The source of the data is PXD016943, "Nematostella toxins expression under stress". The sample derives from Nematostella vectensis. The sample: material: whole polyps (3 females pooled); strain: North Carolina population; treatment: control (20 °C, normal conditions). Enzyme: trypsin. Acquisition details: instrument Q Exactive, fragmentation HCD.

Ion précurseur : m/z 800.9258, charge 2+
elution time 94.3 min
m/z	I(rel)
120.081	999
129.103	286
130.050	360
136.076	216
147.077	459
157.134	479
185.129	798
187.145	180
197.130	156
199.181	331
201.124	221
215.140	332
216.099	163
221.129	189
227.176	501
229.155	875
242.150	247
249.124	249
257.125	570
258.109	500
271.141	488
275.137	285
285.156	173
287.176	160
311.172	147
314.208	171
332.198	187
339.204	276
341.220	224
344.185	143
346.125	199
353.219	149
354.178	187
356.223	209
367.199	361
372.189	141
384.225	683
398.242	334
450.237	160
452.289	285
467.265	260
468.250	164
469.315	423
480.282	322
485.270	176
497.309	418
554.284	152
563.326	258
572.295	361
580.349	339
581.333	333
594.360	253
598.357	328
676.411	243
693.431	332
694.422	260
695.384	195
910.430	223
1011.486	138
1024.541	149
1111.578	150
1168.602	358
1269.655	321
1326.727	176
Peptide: IAFTGSTEVGHIIQQ - firm
Formula: C71H113N19O23; Calculated mass: 1599.8257 Da; Error: +7.1 ppm; Intensity explained: 31%; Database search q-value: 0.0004; From protein: Aldehyde dehydrogenase domain-containing protein (NEMVEDRAFT_v1g179476, A7RLS5); Organism: Nematostella vectensis; Precursor neutral mass: 1599.837 Da; Peptide ends: one end was not made by the enzyme; Residues the ladder does not order: I1-A2, T7-V9, G10-I13
Annotation: imm(F) (120.081) | y1-17 (130.050) | y1 (147.077) | a2 (157.134) | b2 (185.129) | y2-18 (257.125) | y2-17 (258.109) | y2 (275.137) | b3 (332.198) | y6 (695.384) | y9 (1024.541) | y10 (1111.578) | y11 (1168.602) | y12 (1269.655) | b13 (1326.727)